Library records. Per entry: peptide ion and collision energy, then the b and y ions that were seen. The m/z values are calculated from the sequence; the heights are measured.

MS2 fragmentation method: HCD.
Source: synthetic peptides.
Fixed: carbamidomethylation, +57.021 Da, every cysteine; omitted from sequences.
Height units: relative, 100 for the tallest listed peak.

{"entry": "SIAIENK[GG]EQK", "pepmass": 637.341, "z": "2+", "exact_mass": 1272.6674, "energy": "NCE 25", "peakList": [[147.113, 9, "y1"], [201.123, 44, "b2"], [272.160, 62, "b3"], [275.171, 7, "y2"], [385.245, 15, "b4"], [404.214, 7, "y3"], [445.222, 5, "y6++"], [501.764, 22, "y7++"], [514.287, 6, "b5"], [537.283, 100, "y8++"], [593.825, 5, "y9++"], [628.330, 10, "b6"], [646.352, 10, "y4"], [760.395, 34, "y5"], [870.468, 5, "b7"], [889.437, 92, "y6"], [999.511, 6, "b8"], [1002.521, 47, "y7"], [1073.559, 90, "y8"], [1127.569, 8, "b9"]]}

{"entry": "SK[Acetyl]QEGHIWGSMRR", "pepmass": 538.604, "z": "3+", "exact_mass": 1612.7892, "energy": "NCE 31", "peakList": [[175.119, 8, "y1"], [258.145, 28, "b2"], [386.203, 4, "b3"], [396.700, 5, "y6++"], [453.242, 5, "y7++"], [521.772, 7, "y8++"], [533.259, 6, "b9++"], [550.283, 33, "y9++"], [606.314, 8, "y5"], [614.804, 41, "y10++"], [678.833, 100, "y11++"], [763.886, 2, "y12++"], [792.393, 6, "y6"], [905.477, 2, "y7"]]}

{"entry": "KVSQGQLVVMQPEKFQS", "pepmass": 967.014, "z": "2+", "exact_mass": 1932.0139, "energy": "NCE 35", "peakList": [[228.171, 12, "b2"], [234.108, 12, "y2"], [315.203, 12, "b3"], [381.177, 8, "y3"], [420.751, 4, "b8++"], [443.261, 10, "b4"], [470.285, 6, "b9++"], [509.272, 56, "y4"], [628.341, 25, "b6"], [638.314, 8, "y5"], [735.367, 100, "y6"], [741.425, 42, "b7"], [840.494, 67, "b8"], [850.464, 15, "b15++"], [914.493, 6, "b16++"], [939.562, 52, "b9"], [994.466, 8, "y8"], [1070.603, 31, "b10"], [1093.535, 10, "y9"], [1192.603, 4, "y10"], [1198.661, 38, "b11"], [1424.757, 4, "b13"]]}

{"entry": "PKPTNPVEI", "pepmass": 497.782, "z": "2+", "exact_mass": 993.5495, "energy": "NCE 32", "peakList": [[132.102, 54, "y1"], [226.155, 34, "b2"], [261.145, 15, "y2"], [269.653, 3, "b5++"], [318.179, 100, "b6++"], [323.208, 4, "b3"], [367.713, 16, "b7++"], [432.235, 18, "b8++"], [457.266, 14, "y4"], [538.298, 49, "b5"], [571.309, 2, "y5"], [635.351, 5, "b6"], [734.420, 45, "b7"], [769.409, 9, "y7"], [863.462, 28, "b8"], [897.504, 2, "y8"]]}

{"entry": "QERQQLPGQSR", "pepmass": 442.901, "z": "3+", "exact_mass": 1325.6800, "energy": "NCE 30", "peakList": [[175.119, 5, "y1"], [262.151, 1, "y2"], [271.638, 3, "b4++"], [272.646, 20, "y5++"], [335.667, 11, "b5++"], [390.210, 2, "y3"], [414.210, 2, "b3"], [447.231, 15, "y4"], [535.297, 3, "y9++"], [542.268, 15, "b4"], [544.284, 100, "y5"], [599.818, 3, "y10++"], [657.368, 3, "y6"], [670.327, 24, "b5"], [783.411, 5, "b6"]]}

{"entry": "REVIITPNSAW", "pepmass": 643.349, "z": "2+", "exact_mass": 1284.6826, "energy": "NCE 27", "peakList": [[205.097, 49, "y1"], [276.134, 14, "y2"], [356.721, 3, "b6++"], [363.166, 2, "y3"], [385.219, 3, "b3"], [462.269, 4, "b8++"], [498.303, 11, "b4"], [505.785, 19, "b9++"], [541.304, 2, "b10++"], [574.262, 28, "y5"], [611.388, 51, "b5"], [675.310, 23, "y6"], [712.435, 100, "b6"], [788.394, 1, "y7"], [923.531, 13, "b8"], [1010.563, 21, "b9"], [1081.600, 70, "b10"]]}

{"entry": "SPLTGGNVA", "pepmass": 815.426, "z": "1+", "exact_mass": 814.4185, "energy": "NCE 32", "peakList": [[185.092, 62, "b2"], [298.176, 80, "b3"], [399.224, 80, "b4"], [456.245, 32, "b5"], [513.267, 30, "b6"], [518.257, 42, "y6"], [627.310, 94, "b7"], [726.378, 100, "b8"], [728.394, 26, "y8"]]}

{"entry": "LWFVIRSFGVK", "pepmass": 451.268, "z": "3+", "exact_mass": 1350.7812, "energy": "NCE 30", "peakList": [[147.113, 19, "y1"], [246.181, 1, "y2"], [300.171, 11, "b2"], [303.203, 3, "y3"], [403.748, 4, "y7++"], [453.282, 12, "y8++"], [526.816, 100, "y9++"], [537.303, 2, "y5"], [619.856, 44, "y10++"], [693.404, 2, "y6"], [806.488, 12, "y7"], [905.557, 10, "y8"], [1052.625, 4, "y9"]]}

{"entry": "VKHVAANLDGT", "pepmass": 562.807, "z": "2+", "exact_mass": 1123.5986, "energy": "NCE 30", "peakList": [[120.066, 48, "y1"], [177.087, 44, "y2"], [228.171, 19, "b2"], [292.114, 7, "y3"], [360.711, 16, "b7++"], [365.230, 21, "b3"], [405.198, 9, "y4"], [417.253, 32, "b8++"], [464.298, 40, "b4"], [474.767, 100, "b9++"], [503.277, 30, "b10++"], [519.241, 7, "y5"], [535.335, 26, "b5"], [606.372, 30, "b6"], [661.315, 8, "y7"], [720.415, 36, "b7"], [833.499, 41, "b8"], [897.442, 13, "y9"], [948.526, 46, "b9"]]}

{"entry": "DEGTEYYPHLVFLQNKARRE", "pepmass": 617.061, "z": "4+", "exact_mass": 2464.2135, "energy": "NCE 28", "peakList": [[148.060, 8, "y1"], [245.077, 59, "b2"], [302.098, 11, "b3"], [403.146, 6, "b4"], [504.292, 10, "y12+++"], [507.794, 1, "y8++"], [532.189, 1, "b5"], [536.642, 40, "y13+++"], [581.328, 5, "y9++"], [590.997, 18, "y14+++"], [630.862, 12, "y10++"], [645.351, 27, "y15+++"], [687.404, 12, "y11++"], [688.366, 25, "y16+++"], [722.048, 18, "y17+++"], [741.055, 89, "y18+++"], [755.934, 8, "y12++"], [804.460, 100, "y13++"], [885.992, 26, "y14++"], [967.523, 19, "y15++"], [1032.045, 7, "y16++"]]}